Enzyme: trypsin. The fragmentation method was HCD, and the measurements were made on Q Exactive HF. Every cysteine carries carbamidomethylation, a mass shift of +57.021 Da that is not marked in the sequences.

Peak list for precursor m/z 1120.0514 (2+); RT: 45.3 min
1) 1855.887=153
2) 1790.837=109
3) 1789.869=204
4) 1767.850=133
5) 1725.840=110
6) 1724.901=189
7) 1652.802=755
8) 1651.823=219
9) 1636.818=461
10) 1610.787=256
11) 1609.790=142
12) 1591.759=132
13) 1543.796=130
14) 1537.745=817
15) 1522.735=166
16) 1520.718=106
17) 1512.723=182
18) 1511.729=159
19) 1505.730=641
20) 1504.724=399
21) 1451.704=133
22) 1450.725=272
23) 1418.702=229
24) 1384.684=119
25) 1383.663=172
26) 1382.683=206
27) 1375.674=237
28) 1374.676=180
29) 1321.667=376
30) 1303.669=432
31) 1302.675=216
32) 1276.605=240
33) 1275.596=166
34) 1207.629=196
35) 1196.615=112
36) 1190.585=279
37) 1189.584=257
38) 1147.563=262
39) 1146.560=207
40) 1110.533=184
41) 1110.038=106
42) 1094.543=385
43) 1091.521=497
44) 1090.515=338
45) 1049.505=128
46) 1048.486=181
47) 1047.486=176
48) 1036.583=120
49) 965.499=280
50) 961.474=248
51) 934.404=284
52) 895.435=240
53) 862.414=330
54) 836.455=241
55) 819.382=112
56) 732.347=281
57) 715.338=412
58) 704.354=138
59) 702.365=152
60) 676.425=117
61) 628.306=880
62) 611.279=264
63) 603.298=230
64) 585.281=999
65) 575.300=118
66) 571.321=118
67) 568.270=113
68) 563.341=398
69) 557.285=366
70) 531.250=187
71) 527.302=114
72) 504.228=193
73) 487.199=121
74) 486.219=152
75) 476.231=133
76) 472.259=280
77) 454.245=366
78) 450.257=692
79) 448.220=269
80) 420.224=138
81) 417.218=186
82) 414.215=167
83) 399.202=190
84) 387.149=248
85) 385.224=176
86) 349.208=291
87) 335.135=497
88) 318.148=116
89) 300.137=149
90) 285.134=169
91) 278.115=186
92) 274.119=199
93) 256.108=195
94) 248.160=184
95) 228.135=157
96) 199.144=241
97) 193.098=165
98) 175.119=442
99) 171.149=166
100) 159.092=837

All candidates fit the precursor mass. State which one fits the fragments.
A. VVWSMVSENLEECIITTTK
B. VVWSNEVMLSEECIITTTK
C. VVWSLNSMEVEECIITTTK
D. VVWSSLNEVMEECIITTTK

Answer: A, VVWSMVSENLEECIITTTK. Matched fragment ions of the b and y series: 20 for A, 14 for B, 13 for C and 13 for D.

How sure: 0.99
Assigned peaks: 159.092 [Imm-W], 171.149 [a2], 199.144 [b2], 248.160 [y2], 300.137 [internal SMV-H2O], 318.148 [internal SMV], 349.208 [y3], 385.224 [b3], 450.257 [y4], 454.245 [b4-H2O], 472.259 [b4], 486.219 [internal ENLE], 504.228 [internal VWSM], 563.341 [y5], 575.300 [a5], 585.281 [b5-H2O], 603.298 [b5], 676.425 [y6], 702.365 [b6], 836.455 [y7], 965.499 [y8], 1094.543 [y9], 1207.629 [y10], 1303.669 [y11-H2O], 1321.667 [y11], 1450.725 [y12], 1520.718 [y13-NH3], 1537.745 [y13], 1636.818 [y14], 1767.850 [y15], 1789.869 [b15]